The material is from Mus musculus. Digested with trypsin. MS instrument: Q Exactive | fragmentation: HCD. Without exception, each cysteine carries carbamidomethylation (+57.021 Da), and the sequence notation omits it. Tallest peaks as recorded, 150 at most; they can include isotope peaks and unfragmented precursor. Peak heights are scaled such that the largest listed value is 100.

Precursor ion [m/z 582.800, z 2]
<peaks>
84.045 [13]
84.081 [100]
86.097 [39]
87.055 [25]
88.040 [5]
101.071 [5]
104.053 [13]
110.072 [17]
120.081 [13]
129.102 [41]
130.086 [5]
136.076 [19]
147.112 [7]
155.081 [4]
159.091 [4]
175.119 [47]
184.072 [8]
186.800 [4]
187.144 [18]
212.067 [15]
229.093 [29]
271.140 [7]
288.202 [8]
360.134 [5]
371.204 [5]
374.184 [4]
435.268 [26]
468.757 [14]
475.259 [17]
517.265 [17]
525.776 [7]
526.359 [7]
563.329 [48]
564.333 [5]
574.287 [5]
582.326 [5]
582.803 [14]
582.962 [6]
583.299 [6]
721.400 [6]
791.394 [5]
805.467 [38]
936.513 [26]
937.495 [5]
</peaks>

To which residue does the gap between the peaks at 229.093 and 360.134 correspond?
A gap of 131.041 fits methionine (M), residue mass 131.040.

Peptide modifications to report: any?
Yes, namely a diglycine remnant of ubiquitin on K4.

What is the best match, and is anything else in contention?
  NNMK[GG]QFIR 0.99

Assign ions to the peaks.
y1 +R at 175.12, y2 +I at 288.20, y3 +F at 435.27, y4 +Q at 563.33, y5 +K[GG] at 805.47, y6 +M at 936.51, y6++ at 468.76, y7++ +N at 525.78, b2 +NN at 229.09, b3 +M at 360.13, y7-NH3++ at 517.27, b2-NH3 at 212.07, a1 at 87.06, p-NH3++ at 574.29, p++ at 582.80, int. K[GG]Q at 371.20, int. MK[GG] at 374.18, Imm-Q-NH3 at 84.05, Imm-L/I at 86.10, Imm-Q at 101.07, Imm-M at 104.05, Imm-F at 120.08, y4 isotope at 564.33, p++ isotope at 583.30

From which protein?
Sarcoplasmic/endoplasmic reticulum calcium ATPase 1 (Atp2a1, Q8R429), residues 755 to 762; number of other genes with the same peptide: 2.

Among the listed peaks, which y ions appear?
y1, y2, y3, y4, y5, y6 and y7.

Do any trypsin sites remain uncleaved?
No missed sites.